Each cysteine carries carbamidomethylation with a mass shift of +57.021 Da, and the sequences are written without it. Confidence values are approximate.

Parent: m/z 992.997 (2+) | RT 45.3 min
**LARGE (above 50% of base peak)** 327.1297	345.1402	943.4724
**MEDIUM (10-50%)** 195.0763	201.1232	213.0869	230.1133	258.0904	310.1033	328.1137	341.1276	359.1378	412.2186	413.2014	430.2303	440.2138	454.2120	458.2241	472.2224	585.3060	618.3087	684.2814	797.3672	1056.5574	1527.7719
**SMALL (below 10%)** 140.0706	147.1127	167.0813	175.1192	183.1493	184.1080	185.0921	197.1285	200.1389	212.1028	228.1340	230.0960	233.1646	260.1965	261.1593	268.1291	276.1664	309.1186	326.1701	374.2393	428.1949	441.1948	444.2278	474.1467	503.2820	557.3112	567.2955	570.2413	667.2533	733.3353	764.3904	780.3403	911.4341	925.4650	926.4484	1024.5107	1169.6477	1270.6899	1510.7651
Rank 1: QTDIPCTIIPIDDENIK
Conf.: 99%
Chemical formula: C85H141N21O31S | Calculated monoisotopic mass: 1983.9823 Da | Explained intensity: 76% | Bond coverage: 13 of 16 | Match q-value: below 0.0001 | Protein: tRNA-specific 2-thiouridylase MnmA (trmU, B6EIL2) | Protein positions: 324-340 | Order taken from the database: Q1-T2, P5-C6, P10-I11
Peaks accounted for:
147.11	y1
200.14	int(NI-CO)
212.10	b2-H2O
213.09	b2-NH3
228.13	int(NI)
230.10	int(PC-CO)
230.11	b2
258.09	int(PC)
260.20	y2
326.17	int(DIP)
327.13	b3-H2O
328.11	b3-NH3
341.13	int(PCT-H2O)
345.14	b3
359.14	int(PCT)
374.24	y3
430.23	a4
440.21	b4-H2O
441.19	b4-NH3
458.22	b4
472.22	int(IPCT)
474.15	int(DDEN)
503.28	y4
570.24	int(PIDDE)
585.31	int(PCTII)
618.31	y5
684.28	int(PIDDEN)
733.34	y6
764.39	y13(2+)
911.43	b8-H2O
925.47	y8-H2O
926.45	y8-NH3
943.47	y8
1024.51	b9-H2O
1056.56	y9
1169.65	y10
1270.69	y11
1527.77	y13

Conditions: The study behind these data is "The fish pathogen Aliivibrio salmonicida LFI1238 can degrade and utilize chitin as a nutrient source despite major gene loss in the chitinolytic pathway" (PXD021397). The sample derives from Aliivibrio salmonicida LFI1238. Experimental condition: strain: LFI1238; medium: minimal medium with 1% beta-chitin as sole carbon source; time: mid-exponential phase. Digestion of the proteins employed trypsin. Instrument used: Q Exactive. Fragmentation used: HCD.